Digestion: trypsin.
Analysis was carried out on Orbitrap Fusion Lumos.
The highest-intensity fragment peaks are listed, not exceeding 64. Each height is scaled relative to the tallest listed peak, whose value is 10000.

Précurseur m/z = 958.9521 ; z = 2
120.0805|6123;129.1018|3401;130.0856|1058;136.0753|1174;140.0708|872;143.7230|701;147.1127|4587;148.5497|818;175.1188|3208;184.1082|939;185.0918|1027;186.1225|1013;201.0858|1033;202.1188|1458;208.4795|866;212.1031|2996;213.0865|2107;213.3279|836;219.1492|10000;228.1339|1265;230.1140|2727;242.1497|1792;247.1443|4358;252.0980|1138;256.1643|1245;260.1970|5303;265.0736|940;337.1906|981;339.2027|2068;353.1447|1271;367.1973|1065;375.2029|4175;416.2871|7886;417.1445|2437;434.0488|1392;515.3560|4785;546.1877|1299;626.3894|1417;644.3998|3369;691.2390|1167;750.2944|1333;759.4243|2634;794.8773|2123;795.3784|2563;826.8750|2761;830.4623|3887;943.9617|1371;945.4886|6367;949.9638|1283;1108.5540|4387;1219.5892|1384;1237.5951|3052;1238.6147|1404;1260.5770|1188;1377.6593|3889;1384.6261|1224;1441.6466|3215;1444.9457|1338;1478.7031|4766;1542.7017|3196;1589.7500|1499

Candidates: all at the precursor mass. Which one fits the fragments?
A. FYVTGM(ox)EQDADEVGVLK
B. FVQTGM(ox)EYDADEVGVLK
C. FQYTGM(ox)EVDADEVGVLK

FVQTGM(ox)EYDADEVGVLK (B).

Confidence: 99%
Fragment assignments:
Imm-F: 120.0805
y(1)-H2O: 129.1018
y(1)-NH3: 130.0856
Imm-Y: 136.0753
y(1): 147.1127
int(QT-CO): 202.1188
int(QT-H2O): 212.1031
a(2): 219.1492
int(VQ): 228.1339
int(QT): 230.1140
b(2): 247.1443
int(VGV): 256.1643
y(2): 260.1970
b(3): 375.2029
y(4): 416.2871
y(5): 515.3560
y(6)-H2O: 626.3894
y(6): 644.3998
y(7): 759.4243
y(15)-H2O++: 826.8750
y(8): 830.4623
y(9): 945.4886
y(10): 1108.5540
y(11)-H2O: 1219.5892
y(11): 1237.5951
y(13)-CH4SO: 1377.6593
y(12): 1384.6261
y(13): 1441.6466
y(14)-CH4SO: 1478.7031
y(14): 1542.7017